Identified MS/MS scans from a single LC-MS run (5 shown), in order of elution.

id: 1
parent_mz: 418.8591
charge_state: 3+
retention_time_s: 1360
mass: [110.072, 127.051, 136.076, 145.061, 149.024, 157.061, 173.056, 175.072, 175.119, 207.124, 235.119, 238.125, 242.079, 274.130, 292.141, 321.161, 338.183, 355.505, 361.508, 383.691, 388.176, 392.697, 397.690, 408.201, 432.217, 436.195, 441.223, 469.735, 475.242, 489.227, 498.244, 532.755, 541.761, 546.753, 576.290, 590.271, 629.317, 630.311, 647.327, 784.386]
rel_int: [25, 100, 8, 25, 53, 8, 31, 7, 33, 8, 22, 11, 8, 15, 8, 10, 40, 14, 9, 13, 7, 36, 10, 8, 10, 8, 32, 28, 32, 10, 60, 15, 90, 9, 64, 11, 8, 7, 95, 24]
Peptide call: GDSGGPHATHYR
Probability: 99%
Mass error: +1.4 ppm; Intensity explained: 74%; Protein's organism: Homo sapiens
Assignments:
immonium H: 110.072
immonium Y: 136.076
a2: 145.061
b2: 173.056
y1: 175.119
int(PH-CO): 207.124
int(PH): 235.119
y3(2+): 238.125
b3-H2O: 242.079
int(GPH): 292.141
y2: 338.183
y10(3+): 361.508
y6-H2O(2+): 383.691
y6(2+): 392.697
y7-H2O(2+): 432.217
y7(2+): 441.223
y8(2+): 469.735
y3: 475.242
y9(2+): 498.244
y10-H2O(2+): 532.755
y10(2+): 541.761
y4: 576.290
y11-H2O(2+): 590.271
y5-H2O: 629.317
y5: 647.327
y6: 784.386

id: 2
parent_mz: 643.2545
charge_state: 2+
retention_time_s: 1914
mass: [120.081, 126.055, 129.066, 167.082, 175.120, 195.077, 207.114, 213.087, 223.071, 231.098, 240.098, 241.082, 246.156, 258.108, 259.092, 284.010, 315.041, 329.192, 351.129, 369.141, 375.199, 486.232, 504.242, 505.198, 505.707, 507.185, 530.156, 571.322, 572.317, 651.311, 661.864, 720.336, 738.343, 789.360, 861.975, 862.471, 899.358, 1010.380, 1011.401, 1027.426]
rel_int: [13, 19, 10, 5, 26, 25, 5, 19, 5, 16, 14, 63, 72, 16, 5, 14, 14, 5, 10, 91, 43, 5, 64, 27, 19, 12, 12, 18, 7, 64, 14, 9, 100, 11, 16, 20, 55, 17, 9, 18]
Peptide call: EEQ(deam)C(cam)SFEEAR
Probability: 99%
Mass error: +1.2 ppm; Intensity explained: 52%; Protein's organism: Homo sapiens
Assignments:
immonium F: 120.081
y1: 175.120
a2: 231.098
b2-H2O: 241.082
y2: 246.156
b2: 259.092
y3: 375.199
y4-H2O: 486.232
y4: 504.242
b4-H2O: 530.156
y5: 651.311
y6-H2O: 720.336
y6: 738.343
y8: 1027.426

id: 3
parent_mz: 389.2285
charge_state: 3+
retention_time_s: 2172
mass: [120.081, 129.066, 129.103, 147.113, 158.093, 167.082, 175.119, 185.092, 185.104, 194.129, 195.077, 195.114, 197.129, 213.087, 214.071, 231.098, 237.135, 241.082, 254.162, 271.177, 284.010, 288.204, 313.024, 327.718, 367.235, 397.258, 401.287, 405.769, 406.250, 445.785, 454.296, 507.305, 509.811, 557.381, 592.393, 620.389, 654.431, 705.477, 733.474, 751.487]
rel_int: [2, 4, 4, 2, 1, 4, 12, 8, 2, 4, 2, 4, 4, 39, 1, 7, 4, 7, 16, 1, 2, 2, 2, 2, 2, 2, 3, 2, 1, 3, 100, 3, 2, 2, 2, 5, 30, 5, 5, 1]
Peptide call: (ac)-SEPRPGVLLR
Probability: 99%
Mass error: +1.9 ppm; Intensity explained: 66%; Protein's organism: Homo sapiens
Assignments:
y1-NH3: 158.093
y1: 175.119
a2: 231.098
b2-H2O: 241.082
int(PR): 254.162
y2-NH3: 271.177
y2: 288.204
y6(2+): 327.718
int(PGVL): 367.235
y7-NH3(2+): 397.258
y3: 401.287
y7(2+): 405.769
y8-NH3(2+): 445.785
y8(2+): 454.296
int(PRPGV): 507.305
y9-H2O(2+): 509.811
y5: 557.381
int(PRPGVL): 620.389
y6: 654.431

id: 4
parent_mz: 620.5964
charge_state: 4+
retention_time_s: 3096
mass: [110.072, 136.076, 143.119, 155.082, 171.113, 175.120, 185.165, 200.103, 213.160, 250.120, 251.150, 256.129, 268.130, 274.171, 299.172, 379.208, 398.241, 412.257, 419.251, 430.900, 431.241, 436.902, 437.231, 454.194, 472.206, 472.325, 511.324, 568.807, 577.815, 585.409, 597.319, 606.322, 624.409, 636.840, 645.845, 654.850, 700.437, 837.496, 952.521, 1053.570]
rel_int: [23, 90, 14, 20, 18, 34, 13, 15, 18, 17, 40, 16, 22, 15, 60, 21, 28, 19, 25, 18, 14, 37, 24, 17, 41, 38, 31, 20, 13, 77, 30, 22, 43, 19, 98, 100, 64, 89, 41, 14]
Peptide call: VAQVIIPSTYVPGTTN(deam)HDIALLR
Probability: 99%
Mass error: +3.3 ppm; Intensity explained: 85%; Protein's organism: Homo sapiens
Assignments:
immonium H: 110.072
immonium Y: 136.076
a2: 143.119
int(PG): 155.082
b2: 171.113
y1: 175.120
int(VI-CO): 185.165
int(AQ): 200.103
int(VI): 213.160
int(PGT): 256.129
b3: 299.172
b4: 398.241
int(AQVI): 412.257
y7(2+): 419.251
y12(3+): 436.902
int(PGTTN(deam)): 472.206
y4: 472.325
b5: 511.324
y10-H2O(2+): 568.807
y10(2+): 577.815
y5: 585.409
y11-H2O(2+): 597.319
y11(2+): 606.322
b6: 624.409
y12-H2O(2+): 645.845
y12(2+): 654.850
y6: 700.437
y7: 837.496
y8: 952.521
y9: 1053.570

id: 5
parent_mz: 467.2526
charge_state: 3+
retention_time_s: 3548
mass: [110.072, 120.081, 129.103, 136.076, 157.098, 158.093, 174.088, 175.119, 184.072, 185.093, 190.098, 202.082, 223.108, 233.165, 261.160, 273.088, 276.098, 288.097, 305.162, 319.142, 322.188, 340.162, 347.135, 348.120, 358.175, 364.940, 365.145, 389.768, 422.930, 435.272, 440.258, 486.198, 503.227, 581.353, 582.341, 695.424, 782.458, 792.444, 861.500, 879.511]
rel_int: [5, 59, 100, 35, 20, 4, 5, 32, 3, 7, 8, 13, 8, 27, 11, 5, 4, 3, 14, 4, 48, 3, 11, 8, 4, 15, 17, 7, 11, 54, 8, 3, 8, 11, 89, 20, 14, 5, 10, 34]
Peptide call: GVNSYPSLFIFR
Probability: 99%
Mass error: +4.6 ppm; Intensity explained: 87%; Protein's organism: Homo sapiens
Assignments:
immonium F: 120.081
a2: 129.103
immonium Y: 136.076
b2: 157.098
y1-NH3: 158.093
int(NS-CO): 174.088
y1: 175.119
int(NS-H2O): 184.072
int(PS): 185.093
int(NS): 202.082
int(LF-CO): 233.165
int(LF): 261.160
y2-NH3: 305.162
y2: 322.188
b4-H2O: 340.162
int(NSY-H2O): 347.135
b4: 358.175
int(NSY): 365.145
y3: 435.272
y7(2+): 440.258
b5-H2O: 503.227
y4: 582.341
y5: 695.424
y6: 782.458
y7-H2O: 861.500
y7: 879.511

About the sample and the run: The sample is from Homo sapiens. Proteolytic enzyme: trypsin. These are HCD spectra.